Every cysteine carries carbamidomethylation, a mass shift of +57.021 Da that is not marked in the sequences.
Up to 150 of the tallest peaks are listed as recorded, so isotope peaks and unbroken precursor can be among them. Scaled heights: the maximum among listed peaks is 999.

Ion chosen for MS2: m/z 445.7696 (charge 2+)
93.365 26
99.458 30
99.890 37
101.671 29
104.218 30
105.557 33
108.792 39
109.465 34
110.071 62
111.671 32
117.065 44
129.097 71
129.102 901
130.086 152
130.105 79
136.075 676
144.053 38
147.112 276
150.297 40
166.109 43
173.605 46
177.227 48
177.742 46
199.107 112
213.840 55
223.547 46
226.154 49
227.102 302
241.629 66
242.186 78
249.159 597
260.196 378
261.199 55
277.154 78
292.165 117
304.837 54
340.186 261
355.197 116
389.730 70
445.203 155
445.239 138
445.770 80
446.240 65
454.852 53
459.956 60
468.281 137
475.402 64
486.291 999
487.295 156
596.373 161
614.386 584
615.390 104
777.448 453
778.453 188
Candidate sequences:
  LYKPELK 95%
Precursor mass error: -3.0 ppm | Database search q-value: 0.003 | Source protein: Ribonucleoside-diphosphate reductase, alpha chain (Fjoh_4065, A5FCJ4) | Location: 58-64 | Species: Flavobacterium johnsoniae | Observed mass: 889.525 Da | Residues the ladder does not order: P4-E5
Fragment matches:
147.112: y1
260.196: y2
486.291: y4
614.386: y5
777.448: y6
277.154: b2
129.102: y1-H2O
130.086: y1-NH3
242.186: y2-H2O
468.281: y4-H2O
596.373: y5-H2O
249.159: a2
445.770: prec++
199.107: internal-PE-CO
226.154: internal-KP
227.102: internal-PE
292.165: internal-YK
340.186: internal-PEL
355.197: internal-KPE
136.075: immonium Y
130.105: y1-H2O isotope
261.199: y2 isotope
487.295: y4 isotope
615.390: y5 isotope
778.453: y6 isotope

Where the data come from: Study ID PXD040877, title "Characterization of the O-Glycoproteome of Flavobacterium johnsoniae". The sample was sourced from Flavobacterium johnsoniae UW101. Sample details: strain: UW101; extract: SDS-PAGE gel bands, trypsin digest. The sample was digested using trypsin. Which instrument? Orbitrap Fusion Lumos.